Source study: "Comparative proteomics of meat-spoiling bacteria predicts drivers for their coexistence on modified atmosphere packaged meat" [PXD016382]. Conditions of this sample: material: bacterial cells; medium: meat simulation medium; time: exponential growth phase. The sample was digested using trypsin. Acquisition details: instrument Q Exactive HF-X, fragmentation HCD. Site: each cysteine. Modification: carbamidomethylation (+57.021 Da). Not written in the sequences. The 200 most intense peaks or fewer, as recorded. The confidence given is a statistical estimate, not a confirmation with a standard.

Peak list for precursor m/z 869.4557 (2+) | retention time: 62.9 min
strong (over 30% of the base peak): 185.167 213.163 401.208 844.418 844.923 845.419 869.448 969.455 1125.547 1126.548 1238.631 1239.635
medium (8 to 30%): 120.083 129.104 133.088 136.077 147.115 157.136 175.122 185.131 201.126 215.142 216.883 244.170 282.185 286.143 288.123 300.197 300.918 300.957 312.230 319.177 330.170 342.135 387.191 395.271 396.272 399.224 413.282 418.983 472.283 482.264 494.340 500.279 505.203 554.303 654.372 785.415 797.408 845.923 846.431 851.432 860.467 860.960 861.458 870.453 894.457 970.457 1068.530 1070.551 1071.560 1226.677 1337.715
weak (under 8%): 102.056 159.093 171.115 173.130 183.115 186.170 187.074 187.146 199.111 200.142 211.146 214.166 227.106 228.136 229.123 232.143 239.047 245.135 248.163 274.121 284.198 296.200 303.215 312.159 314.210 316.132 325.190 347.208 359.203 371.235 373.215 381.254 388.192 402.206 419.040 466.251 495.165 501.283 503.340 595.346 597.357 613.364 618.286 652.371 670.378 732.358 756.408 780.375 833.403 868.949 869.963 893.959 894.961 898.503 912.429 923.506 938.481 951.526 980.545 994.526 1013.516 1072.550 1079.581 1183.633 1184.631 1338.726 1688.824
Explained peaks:
mz,ion
120.083,immonium F
159.093,immonium W
175.122,y1
187.146,a2
215.142,b2
232.143,y2
284.198,AVL internal
286.143,DAV internal
288.123,TDA internal
312.159,b3-H2O
319.177,y3
330.170,b3
373.215,a4
387.191,TDAV internal
388.192,TDAV internal M+1
401.208,b4
466.251,y4
472.283,a5
482.264,b5-H2O
500.279,b5
501.283,b5 M+1
613.364,b6
652.371,b7-H2O
780.375,y6-NH3
797.408,y6
912.429,y7
969.455,y8
970.457,y8 M+1
1068.530,y9
1125.547,y10
1126.548,y10 M+1
1238.631,y11
1239.635,y11 M+1
Best hit: LTDAVLGVGDW[+31.9898]LFSGR, 85%
Mods: dioxidation on W11
Mass error: +13.5 ppm
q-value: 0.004
Precursor neutral mass: 1736.897 Da
Order not shown by the fragments: L1-T2, W11-L12